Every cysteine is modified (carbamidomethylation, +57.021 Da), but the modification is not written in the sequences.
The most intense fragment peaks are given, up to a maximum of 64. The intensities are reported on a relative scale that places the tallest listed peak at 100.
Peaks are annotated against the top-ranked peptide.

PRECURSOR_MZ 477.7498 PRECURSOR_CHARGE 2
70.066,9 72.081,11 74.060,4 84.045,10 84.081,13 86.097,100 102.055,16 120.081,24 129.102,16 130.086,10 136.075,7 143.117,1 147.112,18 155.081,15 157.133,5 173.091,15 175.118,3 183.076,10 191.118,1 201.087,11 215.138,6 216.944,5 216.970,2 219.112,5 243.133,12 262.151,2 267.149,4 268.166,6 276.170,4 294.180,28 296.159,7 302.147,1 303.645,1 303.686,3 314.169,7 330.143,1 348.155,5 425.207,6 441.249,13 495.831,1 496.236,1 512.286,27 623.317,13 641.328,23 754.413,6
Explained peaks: y1 (147.11), y2 (294.18), y3 (441.25), y4 (512.29), y5 (641.33), y6 (754.41), b2 (201.09), b3 (314.17), y1-H2O (129.10), y1-NH3 (130.09), y2-H2O (276.17), y5-H2O (623.32), b2-H2O (183.08), b3-H2O (296.16), b5-H2O (496.24), a1 (102.06), a2 (173.09), int. AF-CO (191.12), int. LE-CO (215.14), int. AF (219.11), int. LE (243.13), int. EAF-H2O (330.14), int. EAF (348.16), imm E-H2O (84.05), imm K-NH3 (84.08), imm L/I (86.10), imm F (120.08)
Proposed peptide: EALEAFFK
Certainty: 99%
Modified residues: none | Formula: C46H67N9O13 | Error: -0.8 ppm | Matched intensity: 83% | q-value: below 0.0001 | Species: Streptococcus mutans | Neutral mass: 953.485 Da

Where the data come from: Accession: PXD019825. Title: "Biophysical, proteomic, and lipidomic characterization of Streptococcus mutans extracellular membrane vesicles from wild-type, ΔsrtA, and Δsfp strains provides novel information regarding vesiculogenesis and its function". The biological source of the sample is Streptococcus mutans serotype C. Sample conditions: material: cytoplasmic membrane; medium: Terleckyj defined medium; genotype: wild type. Digestion of the proteins employed trypsin. Measurements were performed with Q Exactive HF as the instrument.